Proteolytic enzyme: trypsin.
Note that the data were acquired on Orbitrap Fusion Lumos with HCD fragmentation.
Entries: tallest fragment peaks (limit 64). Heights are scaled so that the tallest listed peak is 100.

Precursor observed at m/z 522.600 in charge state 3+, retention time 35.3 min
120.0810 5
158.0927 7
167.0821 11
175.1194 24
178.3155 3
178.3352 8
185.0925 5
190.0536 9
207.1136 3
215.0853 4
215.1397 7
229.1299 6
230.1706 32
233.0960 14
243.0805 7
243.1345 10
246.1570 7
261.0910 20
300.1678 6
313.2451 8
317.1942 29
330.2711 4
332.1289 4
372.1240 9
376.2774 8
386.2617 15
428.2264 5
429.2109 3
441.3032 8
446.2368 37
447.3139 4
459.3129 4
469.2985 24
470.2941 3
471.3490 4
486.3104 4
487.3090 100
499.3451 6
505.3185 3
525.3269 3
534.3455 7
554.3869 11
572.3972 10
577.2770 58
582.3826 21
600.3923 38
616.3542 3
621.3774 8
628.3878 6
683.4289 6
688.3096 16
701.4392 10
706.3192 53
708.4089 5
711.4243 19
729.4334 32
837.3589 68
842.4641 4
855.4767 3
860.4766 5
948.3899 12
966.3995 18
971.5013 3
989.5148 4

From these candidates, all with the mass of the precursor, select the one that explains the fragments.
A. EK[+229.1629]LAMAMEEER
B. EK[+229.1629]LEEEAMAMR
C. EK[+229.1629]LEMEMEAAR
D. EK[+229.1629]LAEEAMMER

EK[+229.1629]LEMEMEAAR (C).

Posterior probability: 99%
Labelled peaks: 175.12 y1, 246.16 y2, 317.19 y3, 446.24 y4, 577.28 y5, 706.32 y6, 837.36 y7, 966.40 y8, 487.31 b2, 600.39 b3, 729.43 b4, 860.48 b5, 989.51 b6, 158.09 y1-NH3, 229.13 y2-NH3, 300.17 y3-NH3, 428.23 y4-H2O, 429.21 y4-NH3, 688.31 y6-H2O, 948.39 y8-H2O, 469.30 b2-H2O, 582.38 b3-H2O, 711.42 b4-H2O, 842.46 b5-H2O, 971.50 b6-H2O, 459.31 a2, 572.40 a3, 701.44 a4, 215.14 int(LE-CO), 233.10 int(EM-CO), 243.08 int(EM-H2O), 243.13 int(LE), 261.09 int(EM), 332.13 int(MEA), 471.35 int(K[+229.1629]L), 230.17 whole tag